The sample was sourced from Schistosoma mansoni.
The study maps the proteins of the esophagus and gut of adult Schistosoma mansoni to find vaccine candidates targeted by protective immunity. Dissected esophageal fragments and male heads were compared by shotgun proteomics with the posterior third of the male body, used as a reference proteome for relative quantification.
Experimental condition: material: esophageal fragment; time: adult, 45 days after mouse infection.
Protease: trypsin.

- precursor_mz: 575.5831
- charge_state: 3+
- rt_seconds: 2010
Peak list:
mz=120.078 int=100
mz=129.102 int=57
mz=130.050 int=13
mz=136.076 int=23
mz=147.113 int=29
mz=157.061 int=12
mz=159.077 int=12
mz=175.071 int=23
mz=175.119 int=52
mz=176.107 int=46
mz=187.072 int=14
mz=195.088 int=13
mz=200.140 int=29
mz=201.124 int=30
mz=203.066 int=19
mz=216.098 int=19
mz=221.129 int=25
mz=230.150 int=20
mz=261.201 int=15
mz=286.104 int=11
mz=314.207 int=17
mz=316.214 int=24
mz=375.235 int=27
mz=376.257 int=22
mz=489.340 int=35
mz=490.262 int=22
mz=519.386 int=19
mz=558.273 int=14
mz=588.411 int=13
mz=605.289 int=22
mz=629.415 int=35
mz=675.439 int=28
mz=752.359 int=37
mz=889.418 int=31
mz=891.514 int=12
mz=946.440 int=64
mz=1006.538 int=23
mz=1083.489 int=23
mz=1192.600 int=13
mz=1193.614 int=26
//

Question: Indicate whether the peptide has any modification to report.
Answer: No, there is none to report.

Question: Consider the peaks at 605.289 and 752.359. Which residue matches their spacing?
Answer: Peak-to-peak difference 147.070; matches phenylalanine (F), residue mass 147.068.

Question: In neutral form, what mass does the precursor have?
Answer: Neutral mass: 1723.727 Da; formula: (m/z − 1.00728) × 3.

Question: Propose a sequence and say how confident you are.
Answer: FTDYDHGHFDDTVR, confident, 99%

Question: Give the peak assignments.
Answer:
  946.44 y8
  175.12 y1
  752.36 y6
  889.42 y7
  375.24 y3
  221.13 a2
  1083.49 y9
  136.08 Y immonium
  490.26 y4
  605.29 y5

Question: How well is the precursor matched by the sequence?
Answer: The mass error is +2.8 ppm, as the calculated m/z is 575.5815.